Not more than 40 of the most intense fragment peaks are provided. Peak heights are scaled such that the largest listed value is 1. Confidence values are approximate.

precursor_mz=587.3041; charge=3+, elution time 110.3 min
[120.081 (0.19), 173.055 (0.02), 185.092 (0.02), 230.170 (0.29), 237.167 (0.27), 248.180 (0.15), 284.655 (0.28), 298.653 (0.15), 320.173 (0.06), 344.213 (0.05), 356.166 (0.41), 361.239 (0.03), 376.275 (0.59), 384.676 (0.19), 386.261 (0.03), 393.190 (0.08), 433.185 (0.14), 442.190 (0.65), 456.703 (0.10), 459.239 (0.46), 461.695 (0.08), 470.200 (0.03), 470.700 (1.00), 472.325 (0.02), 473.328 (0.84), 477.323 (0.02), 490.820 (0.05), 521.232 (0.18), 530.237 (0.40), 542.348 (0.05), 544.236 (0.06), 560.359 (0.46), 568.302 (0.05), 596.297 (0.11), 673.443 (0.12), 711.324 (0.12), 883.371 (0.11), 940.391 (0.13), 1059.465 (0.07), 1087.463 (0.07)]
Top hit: [TMT6plex]-NDHDGDGFISPK[TMT6plex] - 99%
Calculated monoisotopic mass: 1758.8943 Da
Mass error: -2.1 ppm
Share of listed intensity explained: 83%
Bond coverage: 11 of 11
Taxon: Homo sapiens
Residues the ladder does not order: none
Labelled peaks: y1 at 376.275, y2 at 473.328, y2(2+) at 237.167, y3 at 560.359, y4 at 673.443, b1 at 344.213, b2 at 459.239, b3 at 596.297, b3(2+) at 298.653, b4 at 711.324, b4(2+) at 356.166, b5(2+) at 384.676, b6 at 883.371, b6(2+) at 442.190, b7 at 940.391, b7(2+) at 470.700, b8 at 1087.463, b8(2+) at 544.236, y3-H2O at 542.348, b6-H2O(2+) at 433.185, b7-H2O(2+) at 461.695, a3 at 568.302, a8 at 1059.465, int(DG) at 173.055, int(SP) at 185.092, immonium F at 120.081, tag ion at 230.170

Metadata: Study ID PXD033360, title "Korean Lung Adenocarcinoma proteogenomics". Species: Homo sapiens. Recorded for this sample: material: lung tissue; clinical group: never-smoker lung adenocarcinoma without EGFR or ALK alteration; extract: tryptic peptides, high-pH reversed-phase fraction, global proteome; fraction: 23. Digested with trypsin. Tandem mass spectra were obtained on Q Exactive by means of HCD fragmentation.